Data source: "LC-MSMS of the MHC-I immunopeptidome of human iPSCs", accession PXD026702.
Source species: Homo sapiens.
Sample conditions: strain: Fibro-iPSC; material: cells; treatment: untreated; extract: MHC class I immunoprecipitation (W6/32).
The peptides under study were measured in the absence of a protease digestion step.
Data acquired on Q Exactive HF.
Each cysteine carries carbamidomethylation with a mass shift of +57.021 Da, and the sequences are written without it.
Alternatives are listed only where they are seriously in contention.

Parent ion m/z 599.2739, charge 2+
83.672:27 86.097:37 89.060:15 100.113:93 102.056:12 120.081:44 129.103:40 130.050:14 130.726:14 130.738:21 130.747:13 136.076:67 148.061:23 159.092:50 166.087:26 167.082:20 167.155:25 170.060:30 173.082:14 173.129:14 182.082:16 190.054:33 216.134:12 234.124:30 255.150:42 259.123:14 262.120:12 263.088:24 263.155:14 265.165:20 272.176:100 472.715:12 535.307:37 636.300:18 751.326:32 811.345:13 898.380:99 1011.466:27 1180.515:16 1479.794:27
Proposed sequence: WISKQEYDE [almost certain, 99%]
Modifications: none; Chemical formula: C54H76N12O19; Error: -1.4 ppm; Explained intensity: 39%; Bond coverage: 5 of 8; Precursor neutral mass: 1196.533 Da; Residues the ladder does not order: K4-Y7
Annotated peaks: [(86.097, "L/I immonium"), (102.056, "E immonium"), (130.050, "y1-H2O"), (136.076, "Y immonium"), (148.061, "y1"), (159.092, "W immonium"), (263.088, "y2"), (272.176, "a2"), (811.345, "y6"), (898.380, "y7"), (1011.466, "y8")]